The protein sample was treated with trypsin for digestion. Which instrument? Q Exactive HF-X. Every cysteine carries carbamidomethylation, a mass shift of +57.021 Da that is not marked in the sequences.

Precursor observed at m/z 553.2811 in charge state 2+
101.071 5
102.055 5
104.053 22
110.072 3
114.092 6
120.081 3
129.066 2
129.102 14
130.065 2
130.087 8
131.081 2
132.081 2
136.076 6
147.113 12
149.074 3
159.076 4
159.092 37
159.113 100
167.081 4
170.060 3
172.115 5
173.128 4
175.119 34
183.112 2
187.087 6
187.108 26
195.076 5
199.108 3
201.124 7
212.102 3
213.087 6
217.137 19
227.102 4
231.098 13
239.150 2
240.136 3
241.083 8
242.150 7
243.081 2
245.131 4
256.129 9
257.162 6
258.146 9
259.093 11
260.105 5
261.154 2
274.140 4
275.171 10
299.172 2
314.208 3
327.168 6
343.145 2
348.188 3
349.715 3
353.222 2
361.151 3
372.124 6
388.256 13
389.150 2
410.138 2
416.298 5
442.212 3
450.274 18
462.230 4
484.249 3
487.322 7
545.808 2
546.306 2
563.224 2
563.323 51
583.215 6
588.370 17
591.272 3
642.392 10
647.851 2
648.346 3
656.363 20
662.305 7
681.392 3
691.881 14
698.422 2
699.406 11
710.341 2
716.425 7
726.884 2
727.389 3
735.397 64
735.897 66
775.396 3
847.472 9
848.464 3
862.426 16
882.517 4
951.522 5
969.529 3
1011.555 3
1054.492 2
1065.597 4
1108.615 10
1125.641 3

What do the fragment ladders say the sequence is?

Precursor (2+) at m/z 553.2811: neutral mass 1104.548 Da.

y series | from C-terminus | start H2O + H+ (19.018):
y1 147.113: +128.095 = K
y2 275.171: +128.058 = Q
y3 388.256: +113.085 = L/I
y4 487.322: +99.066 = V
y5 588.370: +101.048 = T
y6 716.425: +128.055 = Q
y7 847.472: +131.047 = M
MH+ minus the last y ion: 258.08 = a gap consistent with E + E

What the steps support is <gap 258.08>MQTVLQK; they leave the rest open. Mass does not tell L from I, so L stands for either.

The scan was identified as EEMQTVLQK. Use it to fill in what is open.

258.08 = EE (calculated 258.085)
Whole peptide: calculated 1104.549 Da, measured 1104.548.

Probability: 0.99
Fragment assignments:
| m/z | ion |
|---|---|
| 101.071 | imm Q |
| 102.055 | a1 |
| 104.053 | imm M |
| 129.102 | y1-H2O |
| 130.087 | y1-NH3 |
| 147.113 | y1 |
| 231.098 | a2 |
| 241.083 | b2-H2O |
| 257.162 | y2-H2O |
| 258.146 | y2-NH3 |
| 259.093 | b2 |
| 275.171 | y2 |
| 349.715 | y6-H2O++ |
| 372.124 | b3-H2O |
| 388.256 | y3 |
| 487.322 | y4 |
| 588.370 | y5 |
| 698.422 | y6-H2O |
| 699.406 | y6-NH3 |
| 716.425 | y6 |
| 847.472 | y7 |
Probable co-eluting peptide: SVSAWPETRPEIKR (3+, m/z 552.63): y1 175.119, b2 187.108, b3 274.140, y3 416.298, y5 642.392, y9 1125.641